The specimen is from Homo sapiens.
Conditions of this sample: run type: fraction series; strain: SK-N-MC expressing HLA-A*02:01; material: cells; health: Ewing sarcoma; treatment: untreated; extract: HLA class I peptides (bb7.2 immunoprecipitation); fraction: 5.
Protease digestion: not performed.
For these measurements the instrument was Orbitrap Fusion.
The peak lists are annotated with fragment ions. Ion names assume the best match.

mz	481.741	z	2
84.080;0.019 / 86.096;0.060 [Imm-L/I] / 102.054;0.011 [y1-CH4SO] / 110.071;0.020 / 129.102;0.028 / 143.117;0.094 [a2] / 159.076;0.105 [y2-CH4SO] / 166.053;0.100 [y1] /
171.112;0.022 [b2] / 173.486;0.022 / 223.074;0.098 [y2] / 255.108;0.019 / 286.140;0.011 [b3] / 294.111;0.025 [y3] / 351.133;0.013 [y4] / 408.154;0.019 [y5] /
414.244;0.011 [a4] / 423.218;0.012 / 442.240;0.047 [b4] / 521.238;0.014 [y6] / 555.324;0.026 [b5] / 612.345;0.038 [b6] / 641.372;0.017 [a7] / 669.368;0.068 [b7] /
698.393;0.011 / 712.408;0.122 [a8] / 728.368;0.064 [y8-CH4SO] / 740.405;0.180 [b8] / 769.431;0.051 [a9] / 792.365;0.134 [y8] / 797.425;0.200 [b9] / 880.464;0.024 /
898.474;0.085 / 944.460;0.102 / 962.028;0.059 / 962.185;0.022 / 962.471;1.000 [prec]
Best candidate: GIDRLGGAGM[+15.9949]
Match confidence: confident, 99%
Monoisotopic mass: 961.4651 Da | Protein match: Heterogeneous nuclear ribonucleoprotein M (HNRNPM, P52272) | Position in protein: 407-416 | Protein's organism: Homo sapiens | Neutral mass: 961.467 Da | Residues whose order the peaks leave open: G1-I2